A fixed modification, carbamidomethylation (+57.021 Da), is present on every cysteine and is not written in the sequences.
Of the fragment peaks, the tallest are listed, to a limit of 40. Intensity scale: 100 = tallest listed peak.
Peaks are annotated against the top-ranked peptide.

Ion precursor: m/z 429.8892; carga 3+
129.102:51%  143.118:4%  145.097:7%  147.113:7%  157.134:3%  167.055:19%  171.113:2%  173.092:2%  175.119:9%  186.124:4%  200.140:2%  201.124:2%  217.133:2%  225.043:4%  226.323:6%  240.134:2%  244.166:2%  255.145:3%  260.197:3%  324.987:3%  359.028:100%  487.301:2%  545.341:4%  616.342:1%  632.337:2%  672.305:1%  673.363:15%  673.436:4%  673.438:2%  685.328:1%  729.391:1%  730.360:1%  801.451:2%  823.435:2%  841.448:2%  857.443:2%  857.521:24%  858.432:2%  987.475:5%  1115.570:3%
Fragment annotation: y1 at 147.113; y6 at 729.391; y7 at 858.432; y8 at 987.475; y9 at 1115.570; b2 at 173.092; y1-H2O at 129.102; a2 at 145.097
Sequence: TAKEEAERPEK (very likely, 90%)
Elemental formula: C53H90N16O21 | Error: -0.7 ppm | Backbone bonds with an ion: 5 of 10 | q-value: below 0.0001 | Protein: Glucosidase 2 subunit beta (Prkcsh, F7EM53) | Residues: 177-187 | Organism: Rattus norvegicus | Neutral mass: 1286.646 Da

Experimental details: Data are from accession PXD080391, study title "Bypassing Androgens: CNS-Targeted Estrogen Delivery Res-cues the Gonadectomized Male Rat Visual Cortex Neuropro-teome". The sample is from Rattus norvegicus. Peptides were produced with trypsin as the protease. MS used: Orbitrap Exploris 480.